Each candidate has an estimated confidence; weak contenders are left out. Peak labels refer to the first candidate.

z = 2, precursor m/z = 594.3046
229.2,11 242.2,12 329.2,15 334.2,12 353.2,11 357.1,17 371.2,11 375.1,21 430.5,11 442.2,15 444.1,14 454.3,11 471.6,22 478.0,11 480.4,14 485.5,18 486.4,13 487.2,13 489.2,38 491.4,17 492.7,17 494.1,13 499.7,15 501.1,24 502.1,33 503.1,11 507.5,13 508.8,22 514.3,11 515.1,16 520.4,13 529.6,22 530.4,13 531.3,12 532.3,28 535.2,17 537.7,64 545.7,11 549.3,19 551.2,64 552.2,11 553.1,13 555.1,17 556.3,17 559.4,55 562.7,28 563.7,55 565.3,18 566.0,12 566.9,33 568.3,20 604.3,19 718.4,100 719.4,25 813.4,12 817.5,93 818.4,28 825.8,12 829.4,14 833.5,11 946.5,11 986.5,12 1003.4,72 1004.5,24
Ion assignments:
y3 +SLR: 375.1
y4 +N: 489.2
y5 +D: 604.3
y6 +N: 718.4
y7 +V: 817.5
y8 +E: 946.5
y9 +G: 1003.4
y9 2+: 502.1
y10 2+ +A: 537.7
b3 +IAG: 242.2
b4 +E: 371.2
b8: 813.4
b4-H2O: 353.2
y6 13C: 719.4
y7 13C: 818.4
y9 13C: 1004.5
First choice: IAGEVNDNSLR (confidence 0.99)
Mods: none; Calculated mass: 1186.5942 Da; Mass error: +0.4 ppm; Intensity explained: 39%; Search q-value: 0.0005; Observed mass: 1186.595 Da

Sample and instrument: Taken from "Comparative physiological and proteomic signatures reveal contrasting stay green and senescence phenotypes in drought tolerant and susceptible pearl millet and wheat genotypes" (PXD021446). Species in the dataset: Triticum aestivum and [Pennisetum] glaucum subsp. monodii. Comparative physiological and proteomic study of drought stress responses in drought-tolerant and susceptible genotypes of pearl millet (843-22B, ICTP8203) and wheat (White Fife, TRI 5630). Roots, leaves and seeds were collected from well-watered control and drought-stressed plants with four biological replicates per condition to define stay-green and senescence proteome signatures. Sample details: extract: total protein, SDS-PAGE pre-fractionated, in-gel tryptic digest. The enzyme used for digestion was trypsin. Measured on LTQ Orbitrap Elite (CID). Expect fragment mass errors of up to 0.5 m/z.